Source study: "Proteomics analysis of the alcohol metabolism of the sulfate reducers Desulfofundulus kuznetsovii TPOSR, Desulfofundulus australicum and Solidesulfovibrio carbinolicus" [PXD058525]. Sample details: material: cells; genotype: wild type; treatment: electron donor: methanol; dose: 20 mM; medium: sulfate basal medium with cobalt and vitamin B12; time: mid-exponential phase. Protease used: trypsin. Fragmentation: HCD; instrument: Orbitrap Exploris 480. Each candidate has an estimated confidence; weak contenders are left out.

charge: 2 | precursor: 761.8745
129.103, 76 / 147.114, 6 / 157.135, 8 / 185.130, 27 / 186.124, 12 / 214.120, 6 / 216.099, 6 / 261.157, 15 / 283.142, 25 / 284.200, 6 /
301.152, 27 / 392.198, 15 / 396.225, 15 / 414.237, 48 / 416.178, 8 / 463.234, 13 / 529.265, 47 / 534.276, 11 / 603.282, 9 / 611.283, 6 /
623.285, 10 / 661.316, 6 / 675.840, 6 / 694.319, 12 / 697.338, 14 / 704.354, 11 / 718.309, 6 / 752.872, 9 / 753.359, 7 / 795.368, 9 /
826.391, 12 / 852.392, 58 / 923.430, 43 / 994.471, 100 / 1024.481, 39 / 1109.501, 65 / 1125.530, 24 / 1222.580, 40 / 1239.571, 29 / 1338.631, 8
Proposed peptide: DGKIDPAEYAAMGGK
Probability correct: 0.90
Chemical formula: C65H103N17O23S; Calculated monoisotopic mass: 1521.7133 Da; Backbone bonds with an ion: 11 of 14; Protein: EF-hand domain-containing protein (C3Y92_17235, A0A4P6HNR4); Protein positions: 79-93; Residues whose order the peaks leave open: P6-E8
Fragment annotation: 129.10 -> y1-18, 147.11 -> y1, 186.12 -> y2-18, 261.16 -> y3, 283.14 -> b3-18, 301.15 -> b3, 392.20 -> y4, 396.23 -> b4-18, 414.24 -> b4, 463.23 -> y5, 529.27 -> b5, 534.28 -> y6, 603.28 -> y12-17^2, 623.29 -> b12-17^2, 675.84 -> y13^2, 704.35 -> y14^2, 752.87 -> p-18^2, 753.36 -> p-17^2, 826.39 -> b8, 994.47 -> y10, 1109.50 -> y11, 1222.58 -> y12